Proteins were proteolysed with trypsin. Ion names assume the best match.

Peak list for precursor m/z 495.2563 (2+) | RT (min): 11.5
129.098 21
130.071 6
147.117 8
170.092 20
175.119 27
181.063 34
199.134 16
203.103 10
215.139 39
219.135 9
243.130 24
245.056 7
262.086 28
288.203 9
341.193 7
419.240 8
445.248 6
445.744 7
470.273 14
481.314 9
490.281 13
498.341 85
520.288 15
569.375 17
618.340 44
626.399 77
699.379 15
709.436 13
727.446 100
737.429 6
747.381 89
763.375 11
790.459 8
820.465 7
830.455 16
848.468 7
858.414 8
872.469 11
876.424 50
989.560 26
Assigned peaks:
175.119 y1
288.203 y2
419.240 y3
490.281 y4
618.340 y6
747.381 y7
876.424 y8
858.414 y8-H2O
215.139 a2
Top hit: IEEGAAMIR
Match confidence: 0.99
Modifications: none
Elemental formula: C41H72N12O14S
Theoretical neutral mass: 988.5012 Da
Error: -3.1 ppm
Intensity explained: 31%
Bonds covered: 7 of 8
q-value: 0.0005
Stretches of unproven order: G4-A5